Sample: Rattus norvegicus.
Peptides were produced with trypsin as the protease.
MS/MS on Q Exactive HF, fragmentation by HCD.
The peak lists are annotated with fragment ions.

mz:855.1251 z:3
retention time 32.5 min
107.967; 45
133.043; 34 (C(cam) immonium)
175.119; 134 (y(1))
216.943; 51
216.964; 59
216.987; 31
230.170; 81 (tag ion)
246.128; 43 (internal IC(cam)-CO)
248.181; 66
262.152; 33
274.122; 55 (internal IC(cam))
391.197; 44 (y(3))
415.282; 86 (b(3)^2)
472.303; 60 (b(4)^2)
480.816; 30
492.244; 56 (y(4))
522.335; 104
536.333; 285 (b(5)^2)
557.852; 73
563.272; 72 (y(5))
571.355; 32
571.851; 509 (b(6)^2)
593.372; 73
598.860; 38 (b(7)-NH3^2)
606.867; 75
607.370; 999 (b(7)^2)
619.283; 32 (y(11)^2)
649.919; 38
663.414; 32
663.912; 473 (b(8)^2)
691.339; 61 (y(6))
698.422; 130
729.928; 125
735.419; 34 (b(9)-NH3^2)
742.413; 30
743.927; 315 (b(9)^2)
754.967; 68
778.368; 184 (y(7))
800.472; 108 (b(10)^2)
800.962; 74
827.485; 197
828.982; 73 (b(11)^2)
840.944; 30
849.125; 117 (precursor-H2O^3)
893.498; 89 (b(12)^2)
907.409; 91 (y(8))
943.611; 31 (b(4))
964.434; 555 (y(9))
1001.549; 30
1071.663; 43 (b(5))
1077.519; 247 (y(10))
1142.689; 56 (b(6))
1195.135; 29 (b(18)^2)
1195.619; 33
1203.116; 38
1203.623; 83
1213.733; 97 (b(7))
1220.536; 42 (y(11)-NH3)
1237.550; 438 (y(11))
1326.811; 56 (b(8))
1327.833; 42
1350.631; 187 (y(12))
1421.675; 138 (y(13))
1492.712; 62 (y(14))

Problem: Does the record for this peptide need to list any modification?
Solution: Yes. What should be reported: a TMT 6/10/11-plex tag on the N-terminus, a TMT 6/10/11-plex tag on K1 and carbamidomethylation on C9.

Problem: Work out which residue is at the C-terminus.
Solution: It is arginine (R).

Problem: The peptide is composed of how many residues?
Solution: The peptide is 19 residues long.

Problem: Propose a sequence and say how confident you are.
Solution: (tmt)-K(tmt)LENQAAIC(cam)LGESQATSER, 0.99

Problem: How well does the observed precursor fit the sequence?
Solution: Compared with the calculated m/z (855.1232), the error amounts to +2.2 ppm.

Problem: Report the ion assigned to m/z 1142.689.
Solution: m/z 1142.689 is identified as b(6), representing the first 6 residues (KLENQA), charge 1+.

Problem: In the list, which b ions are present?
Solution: b3, b4, b5, b6, b7, b8, b9, b10, b11, b12 and b18.

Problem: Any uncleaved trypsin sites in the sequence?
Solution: 1, C-terminal to K1.